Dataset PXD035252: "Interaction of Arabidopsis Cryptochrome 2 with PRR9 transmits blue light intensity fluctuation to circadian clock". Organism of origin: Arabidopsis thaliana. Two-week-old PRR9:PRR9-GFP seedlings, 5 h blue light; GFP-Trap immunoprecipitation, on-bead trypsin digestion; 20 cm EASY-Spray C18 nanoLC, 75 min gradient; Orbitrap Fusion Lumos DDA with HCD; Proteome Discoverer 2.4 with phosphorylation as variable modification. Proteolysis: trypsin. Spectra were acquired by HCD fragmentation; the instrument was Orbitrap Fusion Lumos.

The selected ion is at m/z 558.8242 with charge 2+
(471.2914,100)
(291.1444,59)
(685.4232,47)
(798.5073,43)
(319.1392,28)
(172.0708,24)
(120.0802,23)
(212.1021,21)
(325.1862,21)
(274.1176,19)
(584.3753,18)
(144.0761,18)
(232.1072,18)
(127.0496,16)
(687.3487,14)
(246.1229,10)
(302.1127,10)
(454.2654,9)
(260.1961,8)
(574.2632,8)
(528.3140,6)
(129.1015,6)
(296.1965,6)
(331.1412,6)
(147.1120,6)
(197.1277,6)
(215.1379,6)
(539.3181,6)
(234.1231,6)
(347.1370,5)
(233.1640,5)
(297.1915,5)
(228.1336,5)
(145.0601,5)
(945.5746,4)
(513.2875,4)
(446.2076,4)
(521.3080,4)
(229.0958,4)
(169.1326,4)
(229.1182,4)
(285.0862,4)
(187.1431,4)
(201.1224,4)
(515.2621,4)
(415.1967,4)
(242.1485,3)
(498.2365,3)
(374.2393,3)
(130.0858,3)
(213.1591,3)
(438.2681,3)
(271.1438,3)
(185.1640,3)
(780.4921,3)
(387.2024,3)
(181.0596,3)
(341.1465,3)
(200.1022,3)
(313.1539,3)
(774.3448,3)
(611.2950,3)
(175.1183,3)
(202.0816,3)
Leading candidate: (cam)-NFLTLPNIK (likely)
Assignments: 147.11: y1, 260.20: y2, 374.24: y3, 471.29: y4, 584.38: y5, 685.42: y6, 798.51: y7, 945.57: y8, 172.07: b1, 319.14: b2, 129.10: y1-18, 130.09: y1-17, 454.27: y4-17, 780.49: y7-18, 302.11: b2-17, 415.20: b3-17, 515.26: b4-18, 144.08: a1, 291.14: a2, 187.14: int. LT-28, 197.13: int. LT-18, 212.10: int. PN, 215.14: int. LT, 228.13: int. NI, 325.19: int. LPN, 438.27: int. LPNI, 120.08: imm F